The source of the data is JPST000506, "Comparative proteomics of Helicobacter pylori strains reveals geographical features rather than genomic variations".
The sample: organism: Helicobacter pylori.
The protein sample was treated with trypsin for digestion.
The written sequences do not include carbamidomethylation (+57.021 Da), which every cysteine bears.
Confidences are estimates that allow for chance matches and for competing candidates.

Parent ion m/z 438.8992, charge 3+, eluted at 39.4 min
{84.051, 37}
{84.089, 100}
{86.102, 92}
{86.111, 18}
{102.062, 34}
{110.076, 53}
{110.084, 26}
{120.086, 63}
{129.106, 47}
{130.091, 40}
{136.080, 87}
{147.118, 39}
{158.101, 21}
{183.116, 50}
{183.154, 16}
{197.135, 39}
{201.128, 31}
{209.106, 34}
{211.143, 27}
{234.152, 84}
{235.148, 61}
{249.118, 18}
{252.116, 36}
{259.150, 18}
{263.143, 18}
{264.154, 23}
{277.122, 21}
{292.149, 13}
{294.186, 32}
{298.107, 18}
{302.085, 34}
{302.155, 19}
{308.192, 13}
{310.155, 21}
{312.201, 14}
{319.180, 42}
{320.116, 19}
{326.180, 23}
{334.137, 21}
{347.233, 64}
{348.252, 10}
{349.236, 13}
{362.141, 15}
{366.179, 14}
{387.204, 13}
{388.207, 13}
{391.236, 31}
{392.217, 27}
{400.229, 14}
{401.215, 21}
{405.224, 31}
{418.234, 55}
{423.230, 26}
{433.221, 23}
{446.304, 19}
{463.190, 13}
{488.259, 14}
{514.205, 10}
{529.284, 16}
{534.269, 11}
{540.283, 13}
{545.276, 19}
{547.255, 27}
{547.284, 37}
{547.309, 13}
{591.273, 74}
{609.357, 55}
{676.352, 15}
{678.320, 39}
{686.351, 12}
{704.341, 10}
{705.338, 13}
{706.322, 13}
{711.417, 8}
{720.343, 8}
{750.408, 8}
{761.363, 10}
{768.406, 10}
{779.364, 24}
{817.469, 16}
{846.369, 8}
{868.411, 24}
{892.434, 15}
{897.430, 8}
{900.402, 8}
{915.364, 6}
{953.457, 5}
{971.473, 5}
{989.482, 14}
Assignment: LDPPITMEVSGR
Confidence: 50%
Alternatives: LDPPLTMEVSGR (50%)
The I/L forms fit the peaks equally well.
Interpreted peaks under the best match: 201.128 is a2+; 302.155 is y3-NH3+; 319.180 is y3+; 326.180 is b3+; 400.229 is y4-H2O+; 401.215 is y4-NH3+; 405.224 is b4-H2O+; 418.234 is y4+; 423.230 is b4+; 433.221 is precursor-NH3+++; 529.284 is y5-H2O+; 547.284 is y5+; 678.320 is y6+; 750.408 is b7-H2O+; 761.363 is y7-H2O+; 768.406 is b7+; 779.364 is y7+; 892.434 is y8+; 897.430 is b8+; 971.473 is y9-H2O+; 989.482 is y9+